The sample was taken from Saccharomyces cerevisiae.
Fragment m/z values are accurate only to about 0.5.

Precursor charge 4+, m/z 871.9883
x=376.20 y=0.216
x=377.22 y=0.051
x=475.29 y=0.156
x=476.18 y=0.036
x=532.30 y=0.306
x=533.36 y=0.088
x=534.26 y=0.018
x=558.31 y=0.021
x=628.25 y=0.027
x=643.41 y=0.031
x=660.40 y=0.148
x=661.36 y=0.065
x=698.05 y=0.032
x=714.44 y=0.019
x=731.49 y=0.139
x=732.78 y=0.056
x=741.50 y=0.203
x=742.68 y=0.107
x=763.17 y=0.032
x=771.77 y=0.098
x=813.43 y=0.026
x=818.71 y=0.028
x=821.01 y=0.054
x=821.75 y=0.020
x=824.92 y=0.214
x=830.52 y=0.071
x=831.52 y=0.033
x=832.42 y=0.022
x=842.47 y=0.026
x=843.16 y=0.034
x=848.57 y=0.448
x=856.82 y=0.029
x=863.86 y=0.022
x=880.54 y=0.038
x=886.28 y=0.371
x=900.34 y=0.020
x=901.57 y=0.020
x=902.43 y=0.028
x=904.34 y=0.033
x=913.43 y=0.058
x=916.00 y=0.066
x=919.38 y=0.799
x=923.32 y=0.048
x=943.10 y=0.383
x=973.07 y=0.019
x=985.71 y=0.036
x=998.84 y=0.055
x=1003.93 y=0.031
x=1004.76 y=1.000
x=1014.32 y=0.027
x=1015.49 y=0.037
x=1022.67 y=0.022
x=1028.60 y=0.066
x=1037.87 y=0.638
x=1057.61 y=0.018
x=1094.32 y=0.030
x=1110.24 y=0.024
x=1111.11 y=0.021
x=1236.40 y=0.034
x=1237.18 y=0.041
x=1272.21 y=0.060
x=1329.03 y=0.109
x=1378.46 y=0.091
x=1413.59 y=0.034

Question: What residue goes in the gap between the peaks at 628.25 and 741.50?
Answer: The difference is 113.25, which corresponds to leucine or isoleucine (L/I), residue mass 113.08.

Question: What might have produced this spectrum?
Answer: [+229.1629]-VDIALPC[+57.0215]ATQNEVSGEEAK[+229.1629]ALVAQGVK[+229.1629]
Assignment confidence: very high
Alternatives: n/a

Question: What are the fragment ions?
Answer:
376.20 y1
377.22 y1 M+1
475.29 y2
476.18 y2 M+1
532.30 y3
533.36 y3 M+1
628.25 b4
643.41 y4-NH3
660.40 y4
661.36 y4 M+1
731.49 y5
741.50 b5
742.68 b5 M+1
813.43 y6-NH3
821.01 b13(2+)
830.52 y6
831.52 y6 M+1
1094.32 y17(2+)

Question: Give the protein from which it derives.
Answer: NADP-specific glutamate dehydrogenase 1 (GDH1, P07262), residues 307 to 333.

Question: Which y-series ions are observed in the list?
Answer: y1, y2, y3, y4, y5, y6 and y17.

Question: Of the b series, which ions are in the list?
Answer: b4, b5 and b13.